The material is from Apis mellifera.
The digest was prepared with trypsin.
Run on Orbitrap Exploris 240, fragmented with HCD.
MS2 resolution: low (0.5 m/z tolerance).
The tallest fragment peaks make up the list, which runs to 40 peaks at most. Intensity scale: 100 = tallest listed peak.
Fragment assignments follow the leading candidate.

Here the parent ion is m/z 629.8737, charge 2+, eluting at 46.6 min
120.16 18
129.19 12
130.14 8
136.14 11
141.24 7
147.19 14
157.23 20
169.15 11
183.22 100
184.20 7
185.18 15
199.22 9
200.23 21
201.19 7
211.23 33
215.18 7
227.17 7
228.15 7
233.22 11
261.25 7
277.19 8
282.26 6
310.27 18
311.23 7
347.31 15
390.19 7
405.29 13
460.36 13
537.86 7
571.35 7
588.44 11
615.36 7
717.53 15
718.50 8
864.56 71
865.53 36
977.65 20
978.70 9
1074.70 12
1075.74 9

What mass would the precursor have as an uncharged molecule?
Mass (neutral) 1257.733 Da, computed as (m/z − 1.00728) × 2.

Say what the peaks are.
864.56: y7
865.53: y7 isotope
977.65: y8
157.23: a2
120.16: F immonium
185.18: b2
717.53: y6
347.31: y3
147.19: y1
460.36: y4
129.19: y1-H2O
1074.70: y9
588.44: y5
978.70: y8 isotope
1075.74: y9 isotope
718.50: y6 isotope
537.86: y9++
571.35: y5-NH3
282.26: b3

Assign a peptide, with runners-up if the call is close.
1. IAPIFEQLSLK: 99%

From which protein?
Thioredoxin-like protein 1 (LOC550734, A0A7M7TFK6), residues 40 to 50.

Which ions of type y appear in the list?
y1, y3, y4, y5, y6, y7, y8 and y9.

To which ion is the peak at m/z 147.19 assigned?
m/z 147.19 is identified as y1, representing the last residue (K), charge 1+.